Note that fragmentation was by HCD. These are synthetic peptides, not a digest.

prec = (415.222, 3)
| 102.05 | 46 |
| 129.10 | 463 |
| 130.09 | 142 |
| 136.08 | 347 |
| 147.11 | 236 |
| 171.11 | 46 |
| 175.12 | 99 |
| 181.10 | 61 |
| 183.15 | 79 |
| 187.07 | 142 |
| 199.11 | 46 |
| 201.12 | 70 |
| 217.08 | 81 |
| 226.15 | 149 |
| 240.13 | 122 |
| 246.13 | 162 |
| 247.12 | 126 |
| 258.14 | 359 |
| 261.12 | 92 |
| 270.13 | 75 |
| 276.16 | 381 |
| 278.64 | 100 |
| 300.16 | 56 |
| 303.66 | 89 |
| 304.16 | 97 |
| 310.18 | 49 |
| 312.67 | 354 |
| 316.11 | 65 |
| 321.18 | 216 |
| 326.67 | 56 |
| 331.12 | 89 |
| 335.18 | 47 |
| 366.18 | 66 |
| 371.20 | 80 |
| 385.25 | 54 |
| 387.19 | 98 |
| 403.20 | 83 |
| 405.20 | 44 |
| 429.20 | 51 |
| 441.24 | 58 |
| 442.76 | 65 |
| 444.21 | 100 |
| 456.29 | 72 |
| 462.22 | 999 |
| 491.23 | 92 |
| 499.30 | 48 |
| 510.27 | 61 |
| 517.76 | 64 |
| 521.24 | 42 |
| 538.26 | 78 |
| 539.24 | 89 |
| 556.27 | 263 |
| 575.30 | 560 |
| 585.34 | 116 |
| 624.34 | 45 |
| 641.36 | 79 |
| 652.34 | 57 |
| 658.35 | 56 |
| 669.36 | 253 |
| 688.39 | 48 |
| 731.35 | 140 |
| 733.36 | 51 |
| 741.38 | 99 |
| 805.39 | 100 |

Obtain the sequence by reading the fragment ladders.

The precursor sits at m/z 415.222 with charge 3+, so the neutral mass is 1242.644 Da.

The y series is read from the C-terminus and starts from water plus a proton (19.018):
y1 147.11: +128.09 = K
y2 276.16: +129.05 = E
y3 405.20: +129.04 = E
y4 462.22: +57.02 = G
y5 575.30: +113.08 = L/I
y6 688.39: +113.09 = L/I
Between the last y ion and the whole peptide (MH+): 555.26 = unidentified residues

Series: b; read from: N-terminus; start: a proton (1.007):
b2 226.15: +225.14 = a gap that could be K + P
b4 441.24: +215.09 = a gap that could be N + T, or Q + S
b5 556.27: +115.03 = D
b6 669.36: +113.09 = L/I

These steps get as far as <225.14><215.09>DLLGEEK, leaving the gaps open. L = Leu or Ile.

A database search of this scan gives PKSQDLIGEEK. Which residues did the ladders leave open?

The gap of 225.14 is PK, calculated 225.148.
The gap of 215.09 is SQ, calculated 215.091.
Whole peptide: calculated 1242.646 Da, measured 1242.644.

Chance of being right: 99%
Peak annotations: y1 = 147.11, y2 = 276.16, y3 = 405.20, y4 = 462.22, y5 = 575.30, y6 = 688.39, b2 = 226.15, b4 = 441.24, b5 = 556.27, b5²⁺ = 278.64, b6 = 669.36, b6²⁺ = 335.18, y1-H2O = 129.10, y1-NH3 = 130.09, y2-H2O = 258.14, y3-H2O = 387.19, y4-H2O = 444.21, b5-H2O = 538.26, b5-NH3 = 539.24, b5-NH3²⁺ = 270.13, b6-NH3²⁺ = 326.67, a6 = 641.36, internal IG = 171.11, internal GE = 187.07, internal IGE = 300.16, internal GEE = 316.11, internal SQD = 331.12, internal IGEE = 429.20, imm E = 102.05